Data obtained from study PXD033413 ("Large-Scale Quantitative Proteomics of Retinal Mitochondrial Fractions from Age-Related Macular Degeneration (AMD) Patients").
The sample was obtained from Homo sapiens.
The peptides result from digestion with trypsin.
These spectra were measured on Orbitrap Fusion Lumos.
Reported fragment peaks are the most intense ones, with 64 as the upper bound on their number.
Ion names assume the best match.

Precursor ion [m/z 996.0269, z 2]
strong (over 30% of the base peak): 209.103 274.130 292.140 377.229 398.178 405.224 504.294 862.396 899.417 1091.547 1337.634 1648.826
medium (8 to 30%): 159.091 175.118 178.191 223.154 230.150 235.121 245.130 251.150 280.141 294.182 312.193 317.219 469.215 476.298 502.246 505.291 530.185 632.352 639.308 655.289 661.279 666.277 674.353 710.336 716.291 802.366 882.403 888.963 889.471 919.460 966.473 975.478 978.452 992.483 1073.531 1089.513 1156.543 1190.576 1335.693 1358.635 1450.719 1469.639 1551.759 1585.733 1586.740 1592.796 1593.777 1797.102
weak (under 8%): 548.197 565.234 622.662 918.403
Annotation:
y4	565.234
y5 +T	666.277
y7 +PV	862.396
y8 +I	975.478
y9 +N	1089.513
y10 +T	1190.576
y11 +F	1337.634
y12 +L	1450.719
y13 +T	1551.759
y14 +P	1648.826
y15(2+) +K	888.963
y4-17	548.197
internal-PTL-18	294.182
internal-PTL	312.193
internal-PTLFTN	674.353
internal-PVTC[+57.0215]EE	716.291
y15(2+) iso1	889.471
Candidates:
- LTKPTLFTNIPVTC[+57.0215]EEK: 99%
Chemical formula: C89H147N21O28S | Calculated mass: 1990.0445 Da | Error: -2.6 ppm | Share of listed intensity explained: 27% | Cleavages seen: 11 of 16 | From protein: Trafficking protein particle complex subunit 13 (TRAPPC13, A5PLN9) | Taxon: Homo sapiens | Precursor neutral mass: 1990.039 Da | Order not shown by the fragments: L1-T2, P11-V12, C14-K17